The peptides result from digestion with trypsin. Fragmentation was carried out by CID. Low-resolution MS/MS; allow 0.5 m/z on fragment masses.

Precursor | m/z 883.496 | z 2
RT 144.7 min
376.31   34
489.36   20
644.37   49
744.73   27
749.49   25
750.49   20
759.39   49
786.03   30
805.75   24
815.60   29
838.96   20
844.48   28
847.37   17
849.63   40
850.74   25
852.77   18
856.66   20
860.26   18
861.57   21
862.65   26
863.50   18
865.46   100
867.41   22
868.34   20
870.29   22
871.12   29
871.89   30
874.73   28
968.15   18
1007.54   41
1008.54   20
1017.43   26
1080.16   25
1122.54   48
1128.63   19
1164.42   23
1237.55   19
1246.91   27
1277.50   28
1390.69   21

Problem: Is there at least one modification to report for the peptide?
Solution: Yes. On the peptide: a TMT 6/10/11-plex tag on the N-terminus and a TMT 6/10/11-plex tag on K10.

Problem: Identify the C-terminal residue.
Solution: It is lysine (K).

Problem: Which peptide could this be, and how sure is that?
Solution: [TMT6plex]-WIDDEEFLIK[TMT6plex] (prob. 0.99)

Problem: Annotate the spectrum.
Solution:
m/z 759.39: b4
m/z 644.37: b3
m/z 1122.54: y7
m/z 1007.54: y6
m/z 376.31: y1
m/z 874.73: p-18(2+)
m/z 1277.50: b8
m/z 1017.43: b6
m/z 749.49: y4
m/z 1164.42: b7
m/z 870.29: b5-18
m/z 1390.69: b9
m/z 861.57: y5-17
m/z 489.36: y2
m/z 1008.54: y6 iso1
m/z 1237.55: y8